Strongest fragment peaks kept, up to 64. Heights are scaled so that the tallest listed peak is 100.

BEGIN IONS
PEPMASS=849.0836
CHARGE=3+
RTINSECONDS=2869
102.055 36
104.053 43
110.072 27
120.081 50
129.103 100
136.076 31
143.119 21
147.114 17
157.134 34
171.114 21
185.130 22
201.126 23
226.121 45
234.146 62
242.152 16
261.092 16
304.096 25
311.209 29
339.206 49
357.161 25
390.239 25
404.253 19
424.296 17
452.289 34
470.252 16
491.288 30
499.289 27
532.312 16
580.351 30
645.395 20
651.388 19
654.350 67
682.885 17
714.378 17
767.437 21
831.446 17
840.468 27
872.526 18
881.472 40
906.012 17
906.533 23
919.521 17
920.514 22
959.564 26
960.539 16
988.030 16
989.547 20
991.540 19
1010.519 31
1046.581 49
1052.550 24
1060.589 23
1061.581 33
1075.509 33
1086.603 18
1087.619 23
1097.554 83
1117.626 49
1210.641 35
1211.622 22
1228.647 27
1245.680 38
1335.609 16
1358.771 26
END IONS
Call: AVTNIFNDAEMEISENIYTGVSK (99%)
PTMs: none; Chemical formula: C110H173N27O40S; Mass error: +9.3 ppm; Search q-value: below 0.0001; From protein: UPF0201 protein MMP1071 (MMP1071, Q6LYC0); Protein positions: 21-43; Taxon: Methanococcus maripaludis; Order not fixed by the main ion series: A1-V2, T3-I5, F6-E10, M11-E12, G20-V21
Fragment annotation:
mz,ion
147.11,y1 +K
234.15,y2 +S
390.24,y4 +GV
491.29,y5 +T
654.35,y6 +Y
767.44,y7 +I
881.47,y8 +N
1010.52,y9 +E
1097.55,y10 +S
1210.64,y11 +I
171.11,b2 +AV
499.29,b5 +TNI
1075.51,b10
1335.61,b12 +ME
129.10,y1-H2O
143.12,a2
102.06,immonium E
104.05,immonium M
120.08,immonium F
136.08,immonium Y

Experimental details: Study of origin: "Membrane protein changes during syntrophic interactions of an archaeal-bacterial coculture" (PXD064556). The study covers Nitratidesulfovibrio vulgaris str. Hildenborough and Methanococcus maripaludis S2. The study examines how membrane proteins change when the methanogenic archaeon Methanococcus maripaludis grows in syntrophic coculture with the bacterium Desulfovibrio vulgaris. Monocultures of each partner and cocultures were grown anaerobically in CCMA medium to stationary phase, in 5 biological replicates each, and analysed by label-free proteomics. Sample details: material: whole cells; medium: CCMA medium, anaerobic, 37 °C; time: stationary phase. For digestion, trypsin was used. Fragmentation: HCD; instrument: Orbitrap Exploris 480.